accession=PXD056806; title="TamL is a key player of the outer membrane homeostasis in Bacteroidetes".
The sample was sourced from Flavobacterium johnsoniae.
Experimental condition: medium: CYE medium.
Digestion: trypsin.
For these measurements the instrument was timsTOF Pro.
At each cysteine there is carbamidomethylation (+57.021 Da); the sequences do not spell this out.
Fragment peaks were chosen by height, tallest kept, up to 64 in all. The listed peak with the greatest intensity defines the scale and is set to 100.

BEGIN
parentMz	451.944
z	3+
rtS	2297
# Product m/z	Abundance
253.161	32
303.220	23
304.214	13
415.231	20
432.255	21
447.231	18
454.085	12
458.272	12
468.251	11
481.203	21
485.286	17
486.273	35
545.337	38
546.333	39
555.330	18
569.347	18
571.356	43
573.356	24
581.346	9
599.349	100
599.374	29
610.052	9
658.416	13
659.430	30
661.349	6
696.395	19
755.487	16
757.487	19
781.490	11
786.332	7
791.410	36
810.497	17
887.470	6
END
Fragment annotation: {"y3": 432.255, "y4": 545.337, "y5": 658.416, "y6": 755.487, "b4": 486.273, "b5": 599.349, "b6": 696.395, "y3-NH3": 415.231, "b4-H2O": 468.251, "b5-H2O": 581.346, "a4": 458.272, "a5": 571.356}
Peptide call: IRESLPLIEKR
Match confidence: 0.99
Mods: none; Calculated mass: 1352.8140 Da; Intensity explained: 45%; Protein match: Alanine--tRNA ligase (alaS, A5FIP9); Observed mass: 1352.810 Da; Order not fixed by the main ion series: I1-S4, E9-R11